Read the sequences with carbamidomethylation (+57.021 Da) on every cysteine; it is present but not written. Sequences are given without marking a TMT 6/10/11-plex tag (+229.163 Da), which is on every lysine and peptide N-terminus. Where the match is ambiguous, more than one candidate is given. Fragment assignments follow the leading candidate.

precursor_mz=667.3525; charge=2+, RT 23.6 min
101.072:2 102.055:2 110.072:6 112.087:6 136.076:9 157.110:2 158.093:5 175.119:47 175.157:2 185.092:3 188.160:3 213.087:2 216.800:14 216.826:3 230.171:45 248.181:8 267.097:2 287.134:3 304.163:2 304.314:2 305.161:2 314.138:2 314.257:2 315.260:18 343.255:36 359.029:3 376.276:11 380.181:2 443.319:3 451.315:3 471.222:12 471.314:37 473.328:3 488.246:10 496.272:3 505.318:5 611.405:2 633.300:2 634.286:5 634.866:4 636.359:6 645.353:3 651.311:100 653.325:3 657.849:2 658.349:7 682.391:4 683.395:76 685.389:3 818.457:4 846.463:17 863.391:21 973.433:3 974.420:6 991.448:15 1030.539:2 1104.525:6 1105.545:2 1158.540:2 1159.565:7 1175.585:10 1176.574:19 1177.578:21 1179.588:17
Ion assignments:
- y1 +R, 175.119
- y2 +E, 304.163
- y4 +PS, 488.246
- y5 +Y, 651.311
- y7 +PD, 863.391
- y8 +Q, 991.448
- b1 +I, 343.255
- b2 +Q, 471.314
- b4 +PD, 683.395
- b5 +Y, 846.463
- b7 +PS, 1030.539
- y1-H2O, 157.110
- y1-NH3, 158.093
- y2-NH3, 287.134
- y4-NH3, 471.222
- y5-H2O, 633.300
- y5-NH3, 634.286
- y8-H2O, 973.433
- y8-NH3, 974.420
- a1, 315.260
- a2, 443.319
- precursor-H2O++, 658.349
- internal-PS, 185.092
- internal-PD, 213.087
- internal-PSE, 314.138
- imm. Q, 101.072
- imm. E, 102.055
- imm. R-NH3, 112.087
- imm. Y, 136.076
- intact tag, 230.171
Interpretation: IQPDYPSER, near certain
Modified residues: only the fixed ones | Calculated mass: 1332.6877 Da | Mass error: +2.1 ppm | Backbone bonds with an ion: 6 of 8 | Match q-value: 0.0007 | Order not shown by the fragments: P3-D4, P6-S7

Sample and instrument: The sample was prepared from Rattus norvegicus. The sample: material: adenohypophysis; multiplexed conditions: negative control and GnRH (gonadorelin) treated. Digestion of the proteins employed trypsin. The measurements used Q Exactive HF as the mass spectrometer and HCD for fragmentation.